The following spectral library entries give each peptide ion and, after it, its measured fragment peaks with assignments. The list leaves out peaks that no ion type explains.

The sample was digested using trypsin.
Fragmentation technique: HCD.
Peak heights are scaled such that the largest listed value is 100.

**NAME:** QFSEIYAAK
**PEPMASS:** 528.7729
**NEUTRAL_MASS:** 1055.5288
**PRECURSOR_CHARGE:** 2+
[120.08 33] <F immonium>;[129.10 67] <y1-H2O>;[130.09 32] <y1-NH3>;[136.08 44] <Y immonium>;[147.11 68] <y1>;[189.09 9] <internal SE-CO>
[199.07 20] <internal SE-H2O>;[200.14 9] <y2-H2O>;[217.08 37] <internal SE>;[218.15 61] <y2>;[235.11 8] <internal FS>;[248.14 30] <a2>
[258.12 10] <b2-H2O>;[259.11 18] <b2-NH3>;[289.19 53] <y3>;[330.17 17] <internal SEI>;[382.21 18] <y7-H2O^2>;[452.25 81] <y4>
[474.20 19] <b4-H2O>;[475.18 10] <b4-NH3>;[519.77 100] <parent-H2O^2>;[565.33 57] <y5>;[587.28 27] <b5-H2O>;[676.37 10] <y6-H2O>
[694.38 28] <y6>;[750.35 31] <b6-H2O>;[781.41 79] <y7>;[821.38 27] <b7-H2O>
Certainty: 99%

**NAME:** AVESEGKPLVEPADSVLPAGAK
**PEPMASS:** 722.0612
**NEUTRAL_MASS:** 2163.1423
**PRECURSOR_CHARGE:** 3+
[129.10 79] <y1-H2O>;[141.10 18] <internal PA-CO>;[143.12 100] <a2>;[147.11 30] <y1>;[169.10 23] <internal PA>;[171.11 67] <b2>
[186.12 25] <internal GK>;[200.14 17] <y2-H2O>;[201.12 22] <y2-NH3>;[284.12 26] <internal PAD>;[300.16 19] <b3>;[443.26 89] <y5>
[513.29 62] <y11^2>;[556.35 40] <y6>;[655.42 19] <y7>;[742.45 30] <y8>;[840.45 30] <y9-NH3>;[857.47 56] <y9>
[928.51 31] <y10>;[1025.56 79] <y11>;[1139.59 32] <b11>;[1154.59 17] <y12>;[1463.83 20] <y15>
Certainty: 90%